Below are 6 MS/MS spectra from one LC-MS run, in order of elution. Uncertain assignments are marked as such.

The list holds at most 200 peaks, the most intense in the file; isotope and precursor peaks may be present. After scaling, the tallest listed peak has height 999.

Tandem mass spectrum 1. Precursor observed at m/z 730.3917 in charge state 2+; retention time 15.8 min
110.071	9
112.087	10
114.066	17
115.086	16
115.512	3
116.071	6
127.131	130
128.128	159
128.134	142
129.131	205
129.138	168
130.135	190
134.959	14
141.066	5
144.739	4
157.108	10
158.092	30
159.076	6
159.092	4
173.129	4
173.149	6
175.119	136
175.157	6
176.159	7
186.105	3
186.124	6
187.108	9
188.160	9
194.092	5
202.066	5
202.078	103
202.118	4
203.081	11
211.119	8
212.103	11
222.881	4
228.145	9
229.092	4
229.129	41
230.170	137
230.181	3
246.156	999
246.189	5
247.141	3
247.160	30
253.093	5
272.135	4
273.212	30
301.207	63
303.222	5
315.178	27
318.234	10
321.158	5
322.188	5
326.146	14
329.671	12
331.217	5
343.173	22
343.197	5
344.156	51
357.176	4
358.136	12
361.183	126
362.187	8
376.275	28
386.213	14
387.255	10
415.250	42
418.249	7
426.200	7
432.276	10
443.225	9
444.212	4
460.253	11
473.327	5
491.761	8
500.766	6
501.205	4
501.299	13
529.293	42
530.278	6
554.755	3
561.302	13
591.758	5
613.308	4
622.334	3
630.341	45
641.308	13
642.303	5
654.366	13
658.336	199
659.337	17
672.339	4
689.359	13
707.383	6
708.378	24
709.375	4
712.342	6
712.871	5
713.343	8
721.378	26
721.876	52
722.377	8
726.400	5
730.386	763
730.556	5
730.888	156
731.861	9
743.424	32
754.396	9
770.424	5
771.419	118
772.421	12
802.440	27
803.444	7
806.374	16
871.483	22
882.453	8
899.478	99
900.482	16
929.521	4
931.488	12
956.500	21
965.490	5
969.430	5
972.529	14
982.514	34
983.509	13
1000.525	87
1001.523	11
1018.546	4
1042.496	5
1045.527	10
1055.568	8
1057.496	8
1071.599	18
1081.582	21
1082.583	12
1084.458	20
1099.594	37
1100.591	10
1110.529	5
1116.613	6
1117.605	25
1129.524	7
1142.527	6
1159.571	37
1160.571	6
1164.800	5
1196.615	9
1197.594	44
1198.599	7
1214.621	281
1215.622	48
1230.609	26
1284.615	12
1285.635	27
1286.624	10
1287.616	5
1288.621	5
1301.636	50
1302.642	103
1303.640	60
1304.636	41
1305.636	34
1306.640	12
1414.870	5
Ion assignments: 175.119 y1 +R, 246.156 y2 +A, 361.183 y3 +N[Deamidated], 460.253 y4 +V, 561.302 y5 +T, 689.359 y6 +Q, 802.440 y7 +I, 931.488 y8 +E, 1045.527 y9 +N, 1159.571 y10 +N, 301.207 b1 +[TMT6plex]-A, 415.250 b2 +N, 529.293 b3 +N, 658.336 b4 +E, 771.419 b5 +I, 899.478 b6 +Q, 1000.525 b7 +T, 1099.594 b8 +V, 1214.621 b9 +N[Deamidated], 157.108 y1-H2O, 158.092 y1-NH3, 228.145 y2-H2O, 229.129 y2-NH3, 343.173 y3-H2O, 344.156 y3-NH3, 443.225 y4-NH3, 641.308 b4-NH3, 754.396 b5-NH3, 882.453 b6-NH3, 982.514 b7-H2O, 1081.582 b8-H2O, 1196.615 b9-H2O, 1197.594 b9-NH3, 273.212 a1, 387.255 a2, 501.299 a3, 630.341 a4, 743.424 a5, 871.483 a6, 972.529 a7, 1071.599 a8, 721.378 parent-H2O^2, 721.876 parent-NH3^2, 730.386 parent^2, 229.092 int NN, 343.197 int IQT, 357.176 int NEI, 358.136 int NNE, 444.212 int QTVN[Deamidated], 112.087 imm(R-NH3), 230.170 cleaved tag, 127.131 reporter, 128.128 reporter, 128.134 reporter, 129.131 reporter, 129.138 reporter, 130.135 reporter, 247.160 y2 M+1, 362.187 y3 M+1, 659.337 b4 M+1, 722.377 parent-NH3^2 M+1, 730.888 parent^2 M+1, 772.421 b5 M+1, 803.444 y7 M+1, 900.482 b6 M+1, 1001.523 b7 M+1, 1082.583 b8-H2O M+1, 1100.591 b8 M+1, 1160.571 y10 M+1, 1198.599 b9-NH3 M+1, 1215.622 b9 M+1
Peptide candidates:
1) [TMT6plex]-ANNEIQTVN[Deamidated]AR: 0.99
Elemental formula: C57[13C]4H103N18[15N]O22 | Bond coverage: 10 of 10 | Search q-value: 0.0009

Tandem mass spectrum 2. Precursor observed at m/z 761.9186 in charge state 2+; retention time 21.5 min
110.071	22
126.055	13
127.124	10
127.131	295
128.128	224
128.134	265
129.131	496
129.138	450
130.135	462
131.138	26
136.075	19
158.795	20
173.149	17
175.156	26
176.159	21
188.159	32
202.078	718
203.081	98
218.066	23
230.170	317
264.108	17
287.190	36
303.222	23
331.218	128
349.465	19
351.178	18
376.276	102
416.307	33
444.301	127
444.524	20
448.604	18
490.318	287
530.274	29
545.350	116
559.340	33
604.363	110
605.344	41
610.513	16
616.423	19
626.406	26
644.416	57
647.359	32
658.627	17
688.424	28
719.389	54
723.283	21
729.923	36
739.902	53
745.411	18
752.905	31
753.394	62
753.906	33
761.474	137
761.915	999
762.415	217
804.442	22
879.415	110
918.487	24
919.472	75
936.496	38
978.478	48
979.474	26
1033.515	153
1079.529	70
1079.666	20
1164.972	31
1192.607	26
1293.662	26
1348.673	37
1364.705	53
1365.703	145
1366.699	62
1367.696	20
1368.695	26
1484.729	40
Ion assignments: 376.276 y1 +K[TMT6plex], 490.318 y2 +N, 605.344 y3 +N[Deamidated], 719.389 y4 +N, 879.415 y5 +C[Carbamidomethyl], 978.478 y6 +V, 1079.529 y7 +T, 1192.607 y8 +I, 331.218 b1 +[TMT6plex]-T, 444.301 b2 +I, 545.350 b3 +T, 644.416 b4 +V, 804.442 b5 +C[Carbamidomethyl], 918.487 b6 +N, 1033.515 b7 +N[Deamidated], 626.406 b4-H2O, 303.222 a1, 416.307 a2, 616.423 a4, 752.905 parent-H2O^2, 753.394 parent-NH3^2, 761.915 parent^2, 230.170 cleaved tag, 127.124 reporter, 127.131 reporter, 128.128 reporter, 128.134 reporter, 129.131 reporter, 129.138 reporter, 130.135 reporter, 131.138 reporter, 762.415 parent^2 M+1, 979.474 y6 M+1
Peptide candidates:
1) [TMT6plex]-TITVC[Carbamidomethyl]NN[Deamidated]NK[TMT6plex]: 0.90
2) [TMT6plex]-TITVC[Carbamidomethyl]N[Deamidated]NNK[TMT6plex]: 0.05
Same sequence; the site is what is uncertain.
Elemental formula: C58[13C]8H113N15[15N]2O21S | Bond coverage: 8 of 8

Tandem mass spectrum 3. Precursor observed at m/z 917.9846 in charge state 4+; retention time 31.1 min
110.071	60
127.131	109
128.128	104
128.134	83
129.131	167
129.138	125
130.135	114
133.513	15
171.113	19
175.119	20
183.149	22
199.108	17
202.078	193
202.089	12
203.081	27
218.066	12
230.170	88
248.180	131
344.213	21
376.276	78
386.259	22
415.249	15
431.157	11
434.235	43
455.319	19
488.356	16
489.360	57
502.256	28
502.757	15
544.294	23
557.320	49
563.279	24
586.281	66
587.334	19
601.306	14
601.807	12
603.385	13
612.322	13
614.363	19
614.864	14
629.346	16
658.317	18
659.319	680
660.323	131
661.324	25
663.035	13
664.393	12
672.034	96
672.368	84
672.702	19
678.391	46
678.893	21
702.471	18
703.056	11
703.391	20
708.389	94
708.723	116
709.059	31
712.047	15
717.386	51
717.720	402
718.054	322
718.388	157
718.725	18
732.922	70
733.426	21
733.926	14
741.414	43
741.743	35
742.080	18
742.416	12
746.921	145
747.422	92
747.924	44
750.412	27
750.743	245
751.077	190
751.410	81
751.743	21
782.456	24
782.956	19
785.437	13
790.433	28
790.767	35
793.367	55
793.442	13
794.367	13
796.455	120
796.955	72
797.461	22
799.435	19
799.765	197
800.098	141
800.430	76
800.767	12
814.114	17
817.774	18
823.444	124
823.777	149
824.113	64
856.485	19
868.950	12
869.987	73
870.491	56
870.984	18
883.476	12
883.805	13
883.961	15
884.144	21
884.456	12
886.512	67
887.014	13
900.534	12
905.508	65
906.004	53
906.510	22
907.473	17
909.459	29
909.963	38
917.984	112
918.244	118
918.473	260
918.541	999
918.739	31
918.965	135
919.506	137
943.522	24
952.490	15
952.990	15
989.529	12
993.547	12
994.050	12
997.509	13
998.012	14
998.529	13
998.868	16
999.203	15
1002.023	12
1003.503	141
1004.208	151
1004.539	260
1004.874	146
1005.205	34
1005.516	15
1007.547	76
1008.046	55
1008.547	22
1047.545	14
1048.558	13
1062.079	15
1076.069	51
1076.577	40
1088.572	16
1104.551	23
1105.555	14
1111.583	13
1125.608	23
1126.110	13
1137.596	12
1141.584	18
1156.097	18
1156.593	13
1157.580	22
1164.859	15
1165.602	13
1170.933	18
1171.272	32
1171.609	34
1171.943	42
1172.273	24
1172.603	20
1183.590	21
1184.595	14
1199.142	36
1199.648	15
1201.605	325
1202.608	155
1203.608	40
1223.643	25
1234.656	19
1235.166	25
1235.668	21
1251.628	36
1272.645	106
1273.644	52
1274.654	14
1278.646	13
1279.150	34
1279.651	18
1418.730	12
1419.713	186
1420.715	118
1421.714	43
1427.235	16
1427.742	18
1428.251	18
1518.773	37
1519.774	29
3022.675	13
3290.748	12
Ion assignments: 175.119 y1 +R, 434.235 y4 +TGT, 563.279 y5 +E, 793.367 y7 +TE, 1003.503 y9 +PI, 502.256 y9^2, 1104.551 y10 +T, 1201.605 y11 +P, 601.306 y11^2, 1272.645 y12 +A, 1419.713 y13 +F, 1518.773 y14 +V, 869.987 b12^2, 943.522 b13^2 +M[Oxidation], 629.346 b13^3, 1007.547 b14^2 +Q, 672.034 b14^3, 1076.069 b15^2 +H, 717.720 b15^3, 1125.608 b16^2 +V, 750.743 b16^3, 1199.142 b17^2 +F, 799.765 b17^3, 1234.656 b18^2 +A, 823.444 b18^3, 1165.602 b28^3, 1183.590 y11-H2O, 998.529 b14-H2O^2, 917.984 parent^4, 1223.643 parent^3, 171.113 int PT-CO, 199.108 int PT, 455.319 int PK[TMT6plex], 782.456 int PK[TMT6plex]PET, 110.071 imm(H), 230.170 cleaved tag, 127.131 reporter, 128.128 reporter, 128.134 reporter, 129.131 reporter, 129.138 reporter, 130.135 reporter, 502.757 y9^2 M+1, 601.807 y11^2 M+1, 672.368 b14^3 M+1, 672.702 b14^3 M+2, 718.054 b15^3 M+1, 718.388 b15^3 M+2, 718.725 b15^3 M+3, 751.077 b16^3 M+1, 751.410 b16^3 M+2, 751.743 b16^3 M+3, 794.367 y7 M+1, 800.098 b17^3 M+1, 800.430 b17^3 M+2, 800.767 b17^3 M+3, 823.777 b18^3 M+1, 824.113 b18^3 M+2, 870.491 b12^2 M+1, 1008.046 b14^2 M+1, 1008.547 b14^2 M+2, 1076.577 b15^2 M+1, 1105.555 y10 M+1, 1126.110 b16^2 M+1, 1184.595 y11-H2O M+1, 1199.648 b17^2 M+1, 1202.608 y11 M+1, 1203.608 y11 M+2, 1235.166 b18^2 M+1, 1235.668 b18^2 M+2, 1273.644 y12 M+1, 1274.654 y12 M+2, 1420.715 y13 M+1, 1421.714 y13 M+2, 1519.774 y14 M+1
Peptide candidates:
1) AK[TMT6plex]NAEDPK[TMT6plex]PETVM[Oxidation]QHVFAPTPITEETGTR: 0.90
Elemental formula: C154[13C]8H260N40[15N]2O52S | Bond coverage: 13 of 28 | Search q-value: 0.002

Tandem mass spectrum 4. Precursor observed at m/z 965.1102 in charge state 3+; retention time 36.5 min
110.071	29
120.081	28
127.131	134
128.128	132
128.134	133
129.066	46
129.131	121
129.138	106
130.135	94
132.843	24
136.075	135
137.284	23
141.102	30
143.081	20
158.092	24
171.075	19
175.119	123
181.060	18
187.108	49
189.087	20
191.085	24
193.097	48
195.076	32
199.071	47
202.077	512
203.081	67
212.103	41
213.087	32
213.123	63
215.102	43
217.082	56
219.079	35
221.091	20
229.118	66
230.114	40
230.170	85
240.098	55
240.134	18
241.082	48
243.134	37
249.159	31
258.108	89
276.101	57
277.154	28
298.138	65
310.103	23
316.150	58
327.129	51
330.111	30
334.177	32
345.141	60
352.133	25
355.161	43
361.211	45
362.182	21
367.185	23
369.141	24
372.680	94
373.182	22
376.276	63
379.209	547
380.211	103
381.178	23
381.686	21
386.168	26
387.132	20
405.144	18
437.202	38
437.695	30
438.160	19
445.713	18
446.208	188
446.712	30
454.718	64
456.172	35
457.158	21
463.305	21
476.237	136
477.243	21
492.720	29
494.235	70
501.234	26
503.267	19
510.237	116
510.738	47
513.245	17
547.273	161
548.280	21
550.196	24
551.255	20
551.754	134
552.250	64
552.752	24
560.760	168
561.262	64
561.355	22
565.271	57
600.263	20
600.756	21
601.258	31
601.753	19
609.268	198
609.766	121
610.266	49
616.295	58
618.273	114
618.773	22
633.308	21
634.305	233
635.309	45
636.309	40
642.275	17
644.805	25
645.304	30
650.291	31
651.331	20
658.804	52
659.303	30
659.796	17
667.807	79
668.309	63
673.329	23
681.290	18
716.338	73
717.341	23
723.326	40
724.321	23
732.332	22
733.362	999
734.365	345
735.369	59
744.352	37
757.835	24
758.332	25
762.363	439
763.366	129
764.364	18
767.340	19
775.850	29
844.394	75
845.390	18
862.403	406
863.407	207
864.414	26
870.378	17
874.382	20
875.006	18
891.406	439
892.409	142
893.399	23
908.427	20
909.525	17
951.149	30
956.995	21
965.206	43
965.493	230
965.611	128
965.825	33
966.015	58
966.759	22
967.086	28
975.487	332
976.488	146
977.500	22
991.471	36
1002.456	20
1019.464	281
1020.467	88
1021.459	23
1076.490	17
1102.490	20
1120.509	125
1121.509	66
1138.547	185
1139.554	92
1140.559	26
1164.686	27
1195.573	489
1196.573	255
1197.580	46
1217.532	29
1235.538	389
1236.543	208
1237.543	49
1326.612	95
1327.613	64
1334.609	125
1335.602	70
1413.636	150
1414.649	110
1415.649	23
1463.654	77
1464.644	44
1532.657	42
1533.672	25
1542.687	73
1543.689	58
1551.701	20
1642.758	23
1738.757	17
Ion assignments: 175.119 y1 +R, 379.209 y3 +GF, 494.235 y4 +D, 565.271 y5 +A, 733.362 y7 +PA, 367.185 y7^2, 862.403 y8 +E, 975.487 y9 +L, 1138.547 y10 +Y, 1195.573 y11 +G, 361.211 b1 +[TMT6plex]-M, 476.237 b2 +D, 547.273 b3 +A, 634.305 b4 +S, 762.363 b5 +Q, 891.406 b6 +E, 1019.464 b7 +Q, 1120.509 b8 +T, 1235.538 b9 +D, 1334.609 b10 +V, 1463.654 b11 +E, 158.092 y1-NH3, 362.182 y3-NH3, 716.338 y7-NH3, 844.394 y8-H2O, 616.295 b4-H2O, 744.352 b5-H2O, 874.382 b6-NH3, 1217.532 b9-H2O, 1532.657 b12-H2O, 734.365 a5, 863.407 a6, 991.471 a7, 143.081 int AA, 187.108 int DV-CO, 189.087 int TD-CO, 193.097 int GY-CO, 199.071 int TD-H2O, 212.103 int QT-H2O, 215.102 int DV, 217.082 int TD, 221.091 int GY, 229.118 int VE, 230.114 int QT, 240.098 int QE-H2O, 240.134 int PAA, 243.134 int LE, 249.159 int YL-CO, 258.108 int QE, 277.154 int YL, 298.138 int EPA, 316.150 int TDV, 327.129 int SQE-H2O, 334.177 int GYL, 345.141 int SQE, 355.161 int PAAD, 386.168 int QEQ, 120.081 imm(F), 136.075 imm(Y), 230.170 cleaved tag, 127.131 reporter, 128.128 reporter, 128.134 reporter, 129.131 reporter, 129.138 reporter, 130.135 reporter, 380.211 y3 M+1, 477.243 b2 M+1, 548.280 b3 M+1, 635.309 b4 M+1, 717.341 y7-NH3 M+1, 735.369 a5 M+1, 763.366 b5 M+1, 764.364 b5 M+2, 864.414 a6 M+1, 892.409 b6 M+1, 976.488 y9 M+1, 977.500 y9 M+2, 1020.467 b7 M+1, 1121.509 b8 M+1, 1139.554 y10 M+1, 1140.559 y10 M+2, 1196.573 y11 M+1, 1197.580 y11 M+2, 1236.543 b9 M+1, 1237.543 b9 M+2, 1335.602 b10 M+1, 1533.672 b12-H2O M+1
Peptide candidates:
1) [TMT6plex]-MDASQEQTDVESM[Oxidation]GYLEPAADGFR selected as M+1: 0.90
Elemental formula: C118[13C]4H187N30[15N]O46S2 | Bond coverage: 20 of 23 | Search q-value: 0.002

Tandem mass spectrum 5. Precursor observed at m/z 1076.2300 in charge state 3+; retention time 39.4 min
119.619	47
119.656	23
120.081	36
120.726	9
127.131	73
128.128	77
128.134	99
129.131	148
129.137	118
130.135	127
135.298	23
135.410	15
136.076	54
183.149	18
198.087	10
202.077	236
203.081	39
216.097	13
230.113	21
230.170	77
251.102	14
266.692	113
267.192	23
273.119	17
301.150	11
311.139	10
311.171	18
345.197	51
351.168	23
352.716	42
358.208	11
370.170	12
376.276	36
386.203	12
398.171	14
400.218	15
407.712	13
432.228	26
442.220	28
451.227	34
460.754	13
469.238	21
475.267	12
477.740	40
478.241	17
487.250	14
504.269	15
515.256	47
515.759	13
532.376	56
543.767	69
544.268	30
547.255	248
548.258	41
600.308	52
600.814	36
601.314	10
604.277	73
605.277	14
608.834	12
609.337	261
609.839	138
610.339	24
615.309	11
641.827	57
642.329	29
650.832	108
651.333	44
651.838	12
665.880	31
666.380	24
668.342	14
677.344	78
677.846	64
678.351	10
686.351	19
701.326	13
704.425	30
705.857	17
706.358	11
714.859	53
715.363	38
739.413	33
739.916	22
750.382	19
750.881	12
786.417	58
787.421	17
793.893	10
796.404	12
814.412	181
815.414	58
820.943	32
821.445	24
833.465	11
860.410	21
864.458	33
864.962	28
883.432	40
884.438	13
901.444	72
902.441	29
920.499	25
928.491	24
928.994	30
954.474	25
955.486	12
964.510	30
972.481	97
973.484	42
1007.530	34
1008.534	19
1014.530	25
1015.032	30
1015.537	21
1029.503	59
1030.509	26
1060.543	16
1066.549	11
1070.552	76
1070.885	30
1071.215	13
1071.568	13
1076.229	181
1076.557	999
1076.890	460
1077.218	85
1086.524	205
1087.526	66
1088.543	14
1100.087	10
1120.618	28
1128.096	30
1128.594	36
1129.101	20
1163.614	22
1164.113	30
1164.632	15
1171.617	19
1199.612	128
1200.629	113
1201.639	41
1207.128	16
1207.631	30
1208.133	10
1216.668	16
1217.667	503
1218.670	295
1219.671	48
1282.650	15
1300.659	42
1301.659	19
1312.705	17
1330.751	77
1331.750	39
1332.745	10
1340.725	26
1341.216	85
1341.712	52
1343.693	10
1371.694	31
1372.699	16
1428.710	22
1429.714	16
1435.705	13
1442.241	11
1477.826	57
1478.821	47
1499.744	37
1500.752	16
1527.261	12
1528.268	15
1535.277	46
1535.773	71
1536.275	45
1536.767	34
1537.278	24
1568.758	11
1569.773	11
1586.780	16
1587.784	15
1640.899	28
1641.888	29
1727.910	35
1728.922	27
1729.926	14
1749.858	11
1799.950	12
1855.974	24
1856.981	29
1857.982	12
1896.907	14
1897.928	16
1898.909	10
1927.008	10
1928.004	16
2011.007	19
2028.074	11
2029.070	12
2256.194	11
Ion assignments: 376.276 y1 +K[TMT6plex], 532.376 y2 +R, 266.692 y2^2, 704.425 y4 +GD, 352.716 y4^2, 833.465 y5 +E, 920.499 y6 +S, 460.754 y6^2, 1007.530 y7 +S, 504.269 y7^2, 1120.618 y8 +L, 1217.667 y9 +P, 609.337 y9^2, 1330.751 y10 +I, 665.880 y10^2, 1477.826 y11 +F, 739.413 y11^2, 820.943 y12^2 +Y, 1727.910 y13 +S, 864.458 y13^2, 1855.974 y15 +GA, 928.491 y15^2, 1927.008 y16 +A, 2028.074 y17 +T, 1014.530 y17^2, 1128.096 y20^2 +GGI, 1163.614 y21^2 +A, 1207.128 y22^2 +S, 345.197 b1 +[TMT6plex]-D, 432.228 b2 +S, 547.255 b3 +N[Deamidated], 604.277 b4 +G, 701.326 b5 +P, 814.412 b6 +I, 901.444 b7 +S, 972.481 b8 +A, 1029.503 b9 +G, 1086.524 b10 +G, 1199.612 b11 +I, 1300.659 b12 +T, 1371.694 b13 +A, 1428.710 b14 +G, 1499.744 b15 +A, 1586.780 b16 +S, 1749.858 b17 +Y, 1896.907 b18 +F, 796.404 b6-H2O, 883.432 b7-H2O, 954.474 b8-H2O, 1282.650 b12-H2O, 786.417 a6, 1171.617 a11, 1343.693 a13, 1070.552 parent-NH3^3, 1076.229 parent^3, 198.087 int SAG-H2O, 216.097 int SAG, 230.113 int TAG, 251.102 int SY, 273.119 int SAGG, 301.150 int TAGA, 311.139 int YF, 398.171 int SYF, 120.081 imm(F), 136.076 imm(Y), 230.170 cleaved tag, 127.131 reporter, 128.128 reporter, 128.134 reporter, 129.131 reporter, 129.137 reporter, 130.135 reporter, 267.192 y2^2 M+1, 548.258 b3 M+1, 605.277 b4 M+1, 609.839 y9^2 M+1, 610.339 y9^2 M+2, 666.380 y10^2 M+1, 739.916 y11^2 M+1, 787.421 a6 M+1, 815.414 b6 M+1, 821.445 y12^2 M+1, 864.962 y13^2 M+1, 884.438 b7-H2O M+1, 902.441 b7 M+1, 928.994 y15^2 M+1, 973.484 b8 M+1, 1008.534 y7 M+1, 1015.032 y17^2 M+1, 1015.537 y17^2 M+2, 1030.509 b9 M+1, 1070.885 parent-NH3^3 M+1, 1071.215 parent-NH3^3 M+2, 1087.526 b10 M+1, 1128.594 y20^2 M+1, 1129.101 y20^2 M+2, 1164.113 y21^2 M+1, 1207.631 y22^2 M+1, 1208.133 y22^2 M+2, 1218.670 y9 M+1, 1219.671 y9 M+2, 1301.659 b12 M+1, 1331.750 y10 M+1, 1332.745 y10 M+2, 1372.699 b13 M+1, 1429.714 b14 M+1, 1478.821 y11 M+1, 1500.752 b15 M+1, 1587.784 b16 M+1, 1728.922 y13 M+1, 1729.926 y13 M+2, 1856.981 y15 M+1, 1857.982 y15 M+2, 1928.004 y16 M+1, 2029.070 y17 M+1
Peptide candidates:
1) [TMT6plex]-DSN[Deamidated]GPISAGGITAGASYFIPLSSEGDRK[TMT6plex]: 0.99
Elemental formula: C135[13C]8H226N34[15N]2O48 | Bond coverage: 26 of 27 | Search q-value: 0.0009

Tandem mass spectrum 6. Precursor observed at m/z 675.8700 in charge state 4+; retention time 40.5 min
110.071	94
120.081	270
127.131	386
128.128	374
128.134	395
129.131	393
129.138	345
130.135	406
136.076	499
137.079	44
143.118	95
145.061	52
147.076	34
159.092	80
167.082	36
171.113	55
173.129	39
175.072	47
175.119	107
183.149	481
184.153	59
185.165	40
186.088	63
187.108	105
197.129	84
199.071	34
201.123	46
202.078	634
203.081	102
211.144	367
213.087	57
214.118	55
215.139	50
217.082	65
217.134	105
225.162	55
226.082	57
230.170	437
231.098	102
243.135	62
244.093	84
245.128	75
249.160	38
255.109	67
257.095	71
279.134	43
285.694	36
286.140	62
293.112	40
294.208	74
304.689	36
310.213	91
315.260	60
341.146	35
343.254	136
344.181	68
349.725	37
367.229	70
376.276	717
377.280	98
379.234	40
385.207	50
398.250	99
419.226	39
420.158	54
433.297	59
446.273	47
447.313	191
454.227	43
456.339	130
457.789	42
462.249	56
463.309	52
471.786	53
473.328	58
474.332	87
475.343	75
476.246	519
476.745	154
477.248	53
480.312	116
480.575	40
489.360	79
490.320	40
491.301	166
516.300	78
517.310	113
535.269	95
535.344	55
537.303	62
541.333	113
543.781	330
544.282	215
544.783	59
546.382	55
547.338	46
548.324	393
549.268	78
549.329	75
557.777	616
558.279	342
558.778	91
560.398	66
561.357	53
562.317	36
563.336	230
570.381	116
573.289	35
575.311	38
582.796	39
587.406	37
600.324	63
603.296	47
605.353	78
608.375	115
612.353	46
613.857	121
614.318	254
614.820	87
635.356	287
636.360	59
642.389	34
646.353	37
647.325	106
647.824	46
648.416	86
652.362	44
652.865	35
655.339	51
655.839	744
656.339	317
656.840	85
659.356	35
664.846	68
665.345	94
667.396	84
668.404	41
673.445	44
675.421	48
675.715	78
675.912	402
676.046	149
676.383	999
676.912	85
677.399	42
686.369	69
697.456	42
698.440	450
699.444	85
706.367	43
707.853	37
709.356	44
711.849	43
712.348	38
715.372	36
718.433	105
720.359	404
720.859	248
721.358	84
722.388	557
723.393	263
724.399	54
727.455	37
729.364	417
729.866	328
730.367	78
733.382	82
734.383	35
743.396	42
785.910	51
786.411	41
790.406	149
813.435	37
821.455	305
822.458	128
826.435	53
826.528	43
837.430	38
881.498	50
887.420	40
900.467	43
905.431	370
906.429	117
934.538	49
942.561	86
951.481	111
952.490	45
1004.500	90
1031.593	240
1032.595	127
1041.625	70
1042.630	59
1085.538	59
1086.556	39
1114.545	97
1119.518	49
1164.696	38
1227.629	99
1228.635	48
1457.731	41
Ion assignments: 376.276 y1 +K[TMT6plex], 491.301 y2 +D, 548.324 y3 +G, 635.356 y4 +S, 722.388 y5 +S, 821.455 y6 +V, 934.538 y7 +I, 1031.593 y8 +P, 516.300 y8^2, 367.229 b1 +[TMT6plex]-H, 480.312 b2 +L, 608.375 b3 +Q, 304.689 b3^2, 951.481 b6 +NNN[Deamidated], 476.246 b6^2, 1114.545 b7 +Y, 557.777 b7^2, 1227.629 b8 +L, 614.318 b8^2, 664.846 b9^2 +T, 1457.731 b10 +E, 729.364 b10^2, 785.910 b11^2 +I, 549.268 b7-NH3^2, 655.839 b9-H2O^2, 720.359 b10-H2O^2, 826.435 b12-H2O^2, 1086.556 a7, 145.061 int SG, 147.076 int SS-CO, 175.072 int SS, 183.149 int PI-CO, 187.108 int VS, 197.129 int VP, 211.144 int PI, 213.087 int TE-H2O, 215.139 int LT, 231.098 int TE, 243.135 int EI, 310.213 int IVP, 344.181 int LTE, 110.071 imm(H), 136.076 imm(Y), 230.170 cleaved tag, 127.131 reporter, 128.128 reporter, 128.134 reporter, 129.131 reporter, 129.138 reporter, 130.135 reporter, 137.079 imm(Y) M+1, 184.153 int PI-CO M+1, 377.280 y1 M+1, 476.745 b6^2 M+1, 477.248 b6^2 M+2, 549.329 y3 M+1, 558.279 b7^2 M+1, 558.778 b7^2 M+2, 614.820 b8^2 M+1, 636.360 y4 M+1, 656.339 b9-H2O^2 M+1, 656.840 b9-H2O^2 M+2, 665.345 b9^2 M+1, 720.859 b10-H2O^2 M+1, 721.358 b10-H2O^2 M+2, 723.393 y5 M+1, 724.399 y5 M+2, 729.866 b10^2 M+1, 730.367 b10^2 M+2, 786.411 b11^2 M+1, 822.458 y6 M+1, 952.490 b6 M+1, 1032.595 y8 M+1, 1228.635 b8 M+1
Peptide candidates:
1) [TMT6plex]-HLQNNN[Deamidated]YLTEIVPIVSSGDK[TMT6plex]: 0.40
2) [TMT6plex]-HLQNN[Deamidated]NYLTEIVPIVSSGDK[TMT6plex]: 0.30
3) [TMT6plex]-HLQN[Deamidated]NNYLTEIVPIVSSGDK[TMT6plex]: 0.25
Same sequence; the site is what is uncertain.

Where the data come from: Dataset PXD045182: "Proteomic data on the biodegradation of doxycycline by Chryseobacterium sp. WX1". The sample is from Chryseobacterium sp. P567. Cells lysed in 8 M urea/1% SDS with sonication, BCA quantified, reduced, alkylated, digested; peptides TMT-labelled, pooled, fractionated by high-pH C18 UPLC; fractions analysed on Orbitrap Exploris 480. Conditions of this sample: strain: WX1; material: cells; time: 24 h; medium: doxycycline degradation medium. Protein cleavage by trypsin. Instrument: Orbitrap Exploris 480; fragmentation: HCD.